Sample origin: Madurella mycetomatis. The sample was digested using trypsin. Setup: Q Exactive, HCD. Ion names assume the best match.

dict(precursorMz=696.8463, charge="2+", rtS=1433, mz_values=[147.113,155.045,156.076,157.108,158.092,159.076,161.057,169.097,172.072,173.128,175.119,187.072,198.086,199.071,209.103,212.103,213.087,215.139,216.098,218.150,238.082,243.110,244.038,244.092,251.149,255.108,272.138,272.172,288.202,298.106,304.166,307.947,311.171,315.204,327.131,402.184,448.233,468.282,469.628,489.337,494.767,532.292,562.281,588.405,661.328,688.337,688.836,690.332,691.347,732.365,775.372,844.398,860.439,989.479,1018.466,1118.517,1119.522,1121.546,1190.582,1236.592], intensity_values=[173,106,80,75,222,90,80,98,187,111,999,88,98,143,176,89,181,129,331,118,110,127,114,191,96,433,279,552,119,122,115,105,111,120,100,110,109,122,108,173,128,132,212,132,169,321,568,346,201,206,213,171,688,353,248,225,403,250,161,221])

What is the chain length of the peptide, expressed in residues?
Its length is 11 residues.

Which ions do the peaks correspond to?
{"175.119": "y1 +R", "732.365": "y6", "1121.546": "y9 +FLE", "1236.592": "y10 +D", "272.138": "b2 +RD", "532.292": "b4 +FL", "661.328": "b5 +E", "775.372": "b6 +N", "1018.466": "b8 +NE", "1119.522": "b9 +T", "157.108": "y1-H2O", "158.092": "y1-NH3", "255.108": "b2-NH3", "402.184": "b3-NH3", "688.337": "parent-NH3^2"}

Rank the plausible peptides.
{"RDFLENNETVR": 0.99}